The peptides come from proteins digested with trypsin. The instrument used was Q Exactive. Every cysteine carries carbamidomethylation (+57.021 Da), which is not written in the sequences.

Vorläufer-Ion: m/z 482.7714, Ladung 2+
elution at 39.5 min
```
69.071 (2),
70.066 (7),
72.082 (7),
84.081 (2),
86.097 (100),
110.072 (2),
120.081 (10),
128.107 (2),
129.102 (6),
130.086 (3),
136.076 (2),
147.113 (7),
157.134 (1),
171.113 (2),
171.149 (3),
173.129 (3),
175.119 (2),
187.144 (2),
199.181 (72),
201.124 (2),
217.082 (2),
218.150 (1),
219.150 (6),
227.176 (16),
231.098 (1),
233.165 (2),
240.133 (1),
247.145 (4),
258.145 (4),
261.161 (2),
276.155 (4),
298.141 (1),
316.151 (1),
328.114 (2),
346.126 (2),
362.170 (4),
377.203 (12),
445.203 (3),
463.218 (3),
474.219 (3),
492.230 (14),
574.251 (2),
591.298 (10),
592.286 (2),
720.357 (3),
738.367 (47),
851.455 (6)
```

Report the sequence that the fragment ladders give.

A precursor at m/z 482.7714 with charge 2+ means a neutral mass of 963.528 Da.

In the y series, reading runs from the C-terminus and begins at water plus a proton (19.018):
y1 147.113: +128.095 = K
y2 276.155: +129.042 = E
y3 377.203: +101.048 = T
y4 492.230: +115.027 = D
y5 591.298: +99.068 = V
y6 738.367: +147.069 = F
y7 851.455: +113.088 = L/I
End of the y ladder to MH+: 113.08 = L/I

The spectrum is assigned to IIFVDTEK, calculated mass 963.528 Da. The ladders do not distinguish L from I.

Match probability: 99%
Fragment annotation: 72.082 (imm V); 84.081 (imm K-NH3); 86.097 (imm L/I); 120.081 (imm F); 129.102 (y1-H2O); 130.086 (y1-NH3); 147.113 (y1); 199.181 (a2); 217.082 (int(DT)); 219.150 (int(FV-CO)); 227.176 (b2); 231.098 (int(TE)); 233.165 (int(IF-CO)); 247.145 (int(FV)); 258.145 (y2-H2O); 261.161 (int(IF)); 276.155 (y2); 298.141 (int(VDT-H2O)); 316.151 (int(VDT)); 328.114 (int(DTE-H2O)); 346.126 (int(DTE)); 362.170 (int(FVD)); 377.203 (y3); 463.218 (int(FVDT)); 474.219 (y4-H2O); 492.230 (y4); 591.298 (y5); 720.357 (y6-H2O); 738.367 (y6); 851.455 (y7)